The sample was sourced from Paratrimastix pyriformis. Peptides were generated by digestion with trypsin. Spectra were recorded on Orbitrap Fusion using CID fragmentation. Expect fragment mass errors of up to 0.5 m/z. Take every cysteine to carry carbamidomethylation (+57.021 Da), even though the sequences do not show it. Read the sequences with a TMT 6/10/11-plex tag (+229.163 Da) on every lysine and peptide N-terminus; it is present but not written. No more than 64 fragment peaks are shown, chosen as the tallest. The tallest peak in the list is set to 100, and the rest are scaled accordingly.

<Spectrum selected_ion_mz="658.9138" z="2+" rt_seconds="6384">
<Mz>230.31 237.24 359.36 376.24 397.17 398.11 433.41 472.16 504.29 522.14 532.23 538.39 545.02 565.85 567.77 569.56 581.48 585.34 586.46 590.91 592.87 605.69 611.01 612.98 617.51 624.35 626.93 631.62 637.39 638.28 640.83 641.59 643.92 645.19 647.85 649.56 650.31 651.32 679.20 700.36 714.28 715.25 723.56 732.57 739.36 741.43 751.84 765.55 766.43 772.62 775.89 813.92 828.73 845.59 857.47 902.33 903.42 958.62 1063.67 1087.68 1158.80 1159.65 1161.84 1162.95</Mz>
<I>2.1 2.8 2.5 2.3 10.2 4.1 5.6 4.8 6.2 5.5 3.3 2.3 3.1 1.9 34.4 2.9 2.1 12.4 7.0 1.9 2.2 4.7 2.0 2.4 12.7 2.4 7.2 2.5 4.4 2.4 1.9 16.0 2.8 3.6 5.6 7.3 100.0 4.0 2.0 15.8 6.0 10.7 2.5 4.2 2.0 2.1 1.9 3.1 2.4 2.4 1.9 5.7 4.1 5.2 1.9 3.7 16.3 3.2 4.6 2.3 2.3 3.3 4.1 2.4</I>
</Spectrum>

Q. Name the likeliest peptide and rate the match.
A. EILDIAGK, 99%

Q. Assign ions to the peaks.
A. 376.24 [y1], 433.41 [y2], 504.29 [y3], 585.34 [b3], 617.51 [y4], 650.31 [p-H2O++], 700.36 [b4], 732.57 [y5], 845.59 [y6], 958.62 [y7]

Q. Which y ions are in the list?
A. y1, y2, y3, y4, y5, y6 and y7.

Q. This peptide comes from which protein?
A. F/Y-rich N-terminus family protein (PAPYR_6236, A0ABQ8UIT3), residues 59 to 66.